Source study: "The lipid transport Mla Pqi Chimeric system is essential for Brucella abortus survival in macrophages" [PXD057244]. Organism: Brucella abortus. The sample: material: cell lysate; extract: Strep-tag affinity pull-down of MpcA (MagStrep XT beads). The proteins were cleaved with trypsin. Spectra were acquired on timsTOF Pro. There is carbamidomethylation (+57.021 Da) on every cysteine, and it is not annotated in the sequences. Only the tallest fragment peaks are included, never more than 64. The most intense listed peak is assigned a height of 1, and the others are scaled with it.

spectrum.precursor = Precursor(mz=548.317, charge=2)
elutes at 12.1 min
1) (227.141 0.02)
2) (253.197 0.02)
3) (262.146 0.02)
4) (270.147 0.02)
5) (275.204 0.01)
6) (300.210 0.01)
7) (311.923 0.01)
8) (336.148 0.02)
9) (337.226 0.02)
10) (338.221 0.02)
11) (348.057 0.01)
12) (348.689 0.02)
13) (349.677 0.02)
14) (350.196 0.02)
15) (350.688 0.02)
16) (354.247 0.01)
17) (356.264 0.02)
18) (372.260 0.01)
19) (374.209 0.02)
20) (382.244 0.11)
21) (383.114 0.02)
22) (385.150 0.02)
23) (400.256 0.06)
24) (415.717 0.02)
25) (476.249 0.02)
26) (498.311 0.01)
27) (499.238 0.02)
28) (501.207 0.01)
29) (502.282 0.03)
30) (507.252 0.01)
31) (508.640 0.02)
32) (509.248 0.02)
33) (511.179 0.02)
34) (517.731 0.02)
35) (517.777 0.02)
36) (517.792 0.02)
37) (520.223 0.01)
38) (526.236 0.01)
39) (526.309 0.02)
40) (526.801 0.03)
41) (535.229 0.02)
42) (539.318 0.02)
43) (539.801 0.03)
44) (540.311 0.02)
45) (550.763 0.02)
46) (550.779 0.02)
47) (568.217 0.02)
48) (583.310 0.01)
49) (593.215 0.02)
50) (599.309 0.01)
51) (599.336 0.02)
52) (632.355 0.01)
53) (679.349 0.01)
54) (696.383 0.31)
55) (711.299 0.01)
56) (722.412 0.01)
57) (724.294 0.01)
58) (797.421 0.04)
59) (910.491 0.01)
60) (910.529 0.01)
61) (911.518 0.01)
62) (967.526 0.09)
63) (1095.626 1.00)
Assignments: 374.21: y3 +AQR | 502.28: y4 +Q | 599.34: y5 +P | 696.38: y6 +P | 348.69: y6²⁺ | 797.42: y7 +T | 910.49: y8 +L | 967.53: y9 +G | 400.26: b4 | 722.41: b7 +PPQ | 679.35: y6-NH3 | 382.24: b4-H2O | 372.26: a4 | 539.32: precursor-H2O²⁺ | 539.80: precursor-NH3²⁺ | 1095.63: precursor
Rank 1: KGLTPPQAQR
Est. probability: 99%
PTMs: none; Chemical formula: C47H82N16O14; Calculated monoisotopic mass: 1094.6196 Da; Matched intensity: 70%; Bond coverage: 7 of 9; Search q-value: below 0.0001; Order taken from the database: A8-R10